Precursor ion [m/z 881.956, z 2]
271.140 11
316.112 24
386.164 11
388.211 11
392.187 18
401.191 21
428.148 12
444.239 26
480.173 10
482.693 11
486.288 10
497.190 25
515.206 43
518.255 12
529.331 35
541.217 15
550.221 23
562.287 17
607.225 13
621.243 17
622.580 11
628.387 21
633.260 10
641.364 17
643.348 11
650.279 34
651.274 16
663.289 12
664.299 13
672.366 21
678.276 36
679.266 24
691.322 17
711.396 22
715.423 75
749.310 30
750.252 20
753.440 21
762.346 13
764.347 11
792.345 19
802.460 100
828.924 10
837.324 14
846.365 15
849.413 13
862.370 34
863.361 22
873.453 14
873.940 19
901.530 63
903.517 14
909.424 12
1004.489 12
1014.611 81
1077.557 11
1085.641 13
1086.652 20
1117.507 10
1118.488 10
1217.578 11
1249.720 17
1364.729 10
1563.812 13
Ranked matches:
- AQAEDYALVSSVATLPK [firm, 99%]
Molecular formula: C78H127N19O27
Theoretical neutral mass: 1761.9149 Da
Measured neutral mass: 1761.897 Da
Residues whose order the peaks leave open: A1-Q2, E4-D5, S11-V12, A13-K17
Annotated peaks:
271.140 11 b(3)
316.112 24 internal-AED
386.164 11 unassigned
388.211 11 unassigned
392.187 18 unassigned
401.191 21 unassigned
428.148 12 unassigned
444.239 26 unassigned
480.173 10 unassigned
482.693 11 unassigned
486.288 10 unassigned
497.190 25 b(5)-H2O
515.206 43 b(5)
518.255 12 unassigned
529.331 35 y(5)
541.217 15 unassigned
550.221 23 unassigned
562.287 17 unassigned
607.225 13 unassigned
621.243 17 unassigned
622.580 11 unassigned
628.387 21 unassigned
633.260 10 unassigned
641.364 17 unassigned
643.348 11 unassigned
650.279 34 unassigned
651.274 16 unassigned
663.289 12 unassigned
664.299 13 unassigned
672.366 21 unassigned
678.276 36 b(6)
679.266 24 unassigned
691.322 17 unassigned
711.396 22 unassigned
715.423 75 y(7)
749.310 30 b(7)
750.252 20 unassigned
753.440 21 unassigned
762.346 13 unassigned
764.347 11 unassigned
792.345 19 unassigned
802.460 100 y(8)
828.924 10 unassigned
837.324 14 unassigned
846.365 15 unassigned
849.413 13 unassigned
862.370 34 unassigned
863.361 22 unassigned
873.453 14 p-NH3(2+)
873.940 19 unassigned
901.530 63 y(9)
903.517 14 unassigned
909.424 12 unassigned
1004.489 12 unassigned
1014.611 81 y(10)
1077.557 11 unassigned
1085.641 13 y(11)
1086.652 20 unassigned
1117.507 10 b(11)-H2O
1118.488 10 b(11)-NH3
1217.578 11 unassigned
1249.720 17 unassigned
1364.729 10 unassigned
1563.812 13 y(15)

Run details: Sample conditions: organism: Macaca fascicularis; material: sperm. Cleaved with trypsin. The spectra were recorded on timsTOF Pro.